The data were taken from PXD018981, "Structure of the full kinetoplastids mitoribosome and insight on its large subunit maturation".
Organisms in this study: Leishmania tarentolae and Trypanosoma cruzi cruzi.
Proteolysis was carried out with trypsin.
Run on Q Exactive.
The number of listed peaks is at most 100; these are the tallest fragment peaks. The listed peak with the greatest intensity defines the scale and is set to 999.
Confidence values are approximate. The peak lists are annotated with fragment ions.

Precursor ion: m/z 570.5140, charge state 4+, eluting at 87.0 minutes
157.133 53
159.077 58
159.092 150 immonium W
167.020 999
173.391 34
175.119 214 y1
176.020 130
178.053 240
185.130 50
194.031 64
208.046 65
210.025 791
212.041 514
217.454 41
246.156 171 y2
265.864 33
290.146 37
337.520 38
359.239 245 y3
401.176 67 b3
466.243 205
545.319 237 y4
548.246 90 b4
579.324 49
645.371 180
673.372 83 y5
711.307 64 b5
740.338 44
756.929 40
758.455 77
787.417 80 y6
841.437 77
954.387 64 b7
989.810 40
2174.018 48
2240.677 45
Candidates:
* ERDFYQDHTYHNQWIAR (prob. 99%)
Chemical formula: C102H139N31O30; Calculated mass: 2278.0304 Da; Precursor mass error: -1.5 ppm; Backbone bonds with an ion: 10 of 16; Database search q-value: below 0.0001; Source protein: KOW domain-containing protein (LtaPh_2517100, A0A640KIY1); Protein positions: 67-83; Organism: Leishmania tarentolae; Measured neutral mass: 2278.027 Da